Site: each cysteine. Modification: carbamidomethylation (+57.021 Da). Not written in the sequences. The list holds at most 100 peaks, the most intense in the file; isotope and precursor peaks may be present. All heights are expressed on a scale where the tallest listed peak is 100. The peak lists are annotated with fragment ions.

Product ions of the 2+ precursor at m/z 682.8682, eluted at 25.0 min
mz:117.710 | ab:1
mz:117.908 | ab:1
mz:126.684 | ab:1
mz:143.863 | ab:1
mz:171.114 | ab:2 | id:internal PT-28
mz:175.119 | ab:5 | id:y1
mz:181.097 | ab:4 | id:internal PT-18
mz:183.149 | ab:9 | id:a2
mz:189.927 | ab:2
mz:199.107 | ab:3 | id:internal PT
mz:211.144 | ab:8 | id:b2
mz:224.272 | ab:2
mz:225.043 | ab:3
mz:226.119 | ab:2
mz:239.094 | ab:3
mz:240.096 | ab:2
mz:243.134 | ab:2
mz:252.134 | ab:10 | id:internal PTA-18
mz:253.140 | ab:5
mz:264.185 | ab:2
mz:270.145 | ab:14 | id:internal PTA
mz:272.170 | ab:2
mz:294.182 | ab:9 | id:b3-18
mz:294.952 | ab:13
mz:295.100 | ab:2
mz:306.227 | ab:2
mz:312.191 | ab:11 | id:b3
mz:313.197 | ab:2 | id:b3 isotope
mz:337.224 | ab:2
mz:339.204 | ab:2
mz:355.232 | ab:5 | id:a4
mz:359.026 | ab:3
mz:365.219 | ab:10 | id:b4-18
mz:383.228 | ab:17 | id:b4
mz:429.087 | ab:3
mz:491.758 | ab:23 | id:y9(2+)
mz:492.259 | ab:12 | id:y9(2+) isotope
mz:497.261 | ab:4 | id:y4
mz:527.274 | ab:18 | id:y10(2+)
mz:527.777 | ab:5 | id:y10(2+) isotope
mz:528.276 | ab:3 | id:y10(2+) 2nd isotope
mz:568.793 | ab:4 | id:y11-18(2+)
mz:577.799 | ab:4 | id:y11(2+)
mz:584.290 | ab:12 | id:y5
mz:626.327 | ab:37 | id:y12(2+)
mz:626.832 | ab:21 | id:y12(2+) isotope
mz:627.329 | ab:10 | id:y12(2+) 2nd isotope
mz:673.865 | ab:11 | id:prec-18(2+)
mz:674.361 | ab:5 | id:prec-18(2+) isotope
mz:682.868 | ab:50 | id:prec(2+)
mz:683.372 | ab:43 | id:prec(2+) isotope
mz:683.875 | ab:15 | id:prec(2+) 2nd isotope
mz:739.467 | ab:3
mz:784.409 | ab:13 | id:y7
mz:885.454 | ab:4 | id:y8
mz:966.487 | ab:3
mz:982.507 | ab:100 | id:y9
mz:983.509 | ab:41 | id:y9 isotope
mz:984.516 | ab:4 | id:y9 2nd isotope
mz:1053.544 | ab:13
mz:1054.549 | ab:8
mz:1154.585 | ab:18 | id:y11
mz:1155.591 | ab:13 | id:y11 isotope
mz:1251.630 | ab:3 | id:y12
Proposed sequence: LPTAPTSLSGQHR
How sure: 0.99
Other possibilities: none
Modifications: none
Formula: C58H97N19O19
Cleavages seen: 9 of 12
From protein: Uncharacterized protein C8orf58 (C8orf58, Q8NAV2)
Protein positions: 124-136

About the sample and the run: Origin (species): Homo sapiens. Enzyme used for proteolysis: trypsin. Peptide fragmentation: HCD.